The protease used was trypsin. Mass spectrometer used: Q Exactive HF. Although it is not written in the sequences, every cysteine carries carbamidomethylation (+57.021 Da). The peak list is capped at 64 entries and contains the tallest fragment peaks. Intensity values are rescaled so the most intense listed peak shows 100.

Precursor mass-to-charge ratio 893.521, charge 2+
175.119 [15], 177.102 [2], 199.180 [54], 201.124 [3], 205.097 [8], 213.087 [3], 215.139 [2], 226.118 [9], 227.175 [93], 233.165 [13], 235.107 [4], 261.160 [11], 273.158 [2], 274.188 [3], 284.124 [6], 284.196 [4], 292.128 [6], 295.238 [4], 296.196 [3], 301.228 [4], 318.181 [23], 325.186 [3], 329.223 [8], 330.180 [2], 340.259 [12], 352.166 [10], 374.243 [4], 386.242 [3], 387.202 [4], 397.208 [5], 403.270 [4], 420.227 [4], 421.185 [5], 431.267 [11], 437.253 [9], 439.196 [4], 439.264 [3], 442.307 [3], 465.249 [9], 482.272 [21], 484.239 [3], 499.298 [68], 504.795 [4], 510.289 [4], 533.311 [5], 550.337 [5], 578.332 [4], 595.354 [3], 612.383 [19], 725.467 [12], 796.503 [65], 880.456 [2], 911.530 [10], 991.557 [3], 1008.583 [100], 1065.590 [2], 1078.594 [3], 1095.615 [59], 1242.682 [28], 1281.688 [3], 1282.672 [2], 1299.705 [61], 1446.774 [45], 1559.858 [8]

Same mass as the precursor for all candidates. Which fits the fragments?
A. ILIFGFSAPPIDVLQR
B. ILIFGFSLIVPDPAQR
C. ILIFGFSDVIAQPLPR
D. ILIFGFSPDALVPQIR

D, sequence ILIFGFSPDALVPQIR.

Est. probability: 0.99
Ion assignments:
mz,ion
175.12,y1
612.38,y5
725.47,y6
796.50,y7
911.53,y8
1008.58,y9
504.80,y9^2
1095.62,y10
1242.68,y11
1299.71,y12
1446.77,y13
1559.86,y14
227.18,b2
340.26,b3
595.35,y5-17
991.56,y9-17
1078.59,y10-17
1281.69,y12-18
1282.67,y12-17
199.18,a2
177.10,internal FG-28
205.10,internal FG
213.09,internal PD
226.12,internal PQ
233.17,internal IF-28
235.11,internal FS
261.16,internal IF
284.12,internal PDA
284.20,internal ALV
292.13,internal GFS
318.18,internal IFG
325.19,internal VPQ
352.17,internal FGF
374.24,internal LIF
397.21,internal PDAL
431.27,internal LIFG
439.20,internal FGFS
465.25,internal IFGF